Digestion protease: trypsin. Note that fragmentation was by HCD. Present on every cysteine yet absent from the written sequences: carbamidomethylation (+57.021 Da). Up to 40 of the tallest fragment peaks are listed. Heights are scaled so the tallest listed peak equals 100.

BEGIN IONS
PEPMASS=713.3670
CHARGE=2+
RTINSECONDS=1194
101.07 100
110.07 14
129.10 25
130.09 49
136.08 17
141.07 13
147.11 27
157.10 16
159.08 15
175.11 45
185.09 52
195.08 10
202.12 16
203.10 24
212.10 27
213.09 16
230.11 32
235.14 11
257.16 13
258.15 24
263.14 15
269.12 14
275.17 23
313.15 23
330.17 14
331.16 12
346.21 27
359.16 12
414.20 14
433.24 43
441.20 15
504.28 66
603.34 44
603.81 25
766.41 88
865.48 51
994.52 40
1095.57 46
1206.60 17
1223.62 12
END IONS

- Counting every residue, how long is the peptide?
  Residues: 13.

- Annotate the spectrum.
  147.11 is y1 +K | 275.17 is y2 +Q | 346.21 is y3 +A | 433.24 is y4 +S | 504.28 is y5 +A | 603.34 is y6 +V | 766.41 is y7 +Y | 865.48 is y8 +V | 994.52 is y9 +E | 1095.57 is y10 +T | 1223.62 is y11 +Q | 203.10 is b2 +TT | 331.16 is b3 +Q | 129.10 is y1-H2O | 130.09 is y1-NH3 | 257.16 is y2-H2O | 258.15 is y2-NH3 | 1206.60 is y11-NH3 | 185.09 is b2-H2O | 313.15 is b3-H2O | 414.20 is b4-H2O | 175.11 is a2 | 141.07 is int AS-H2O | 159.08 is int AS | 202.12 is int TQ-CO | 212.10 is int TQ-H2O | 230.11 is int TQ | 235.14 is int VY-CO | 263.14 is int VY | 330.17 is int TEV | 359.16 is int QTE | 101.07 is Imm-Q | 136.08 is Imm-Y

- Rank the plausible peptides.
  TTQTEVYVASAQK
Certainty: 99%
Other possibilities: -

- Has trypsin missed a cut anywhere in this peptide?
  There are none.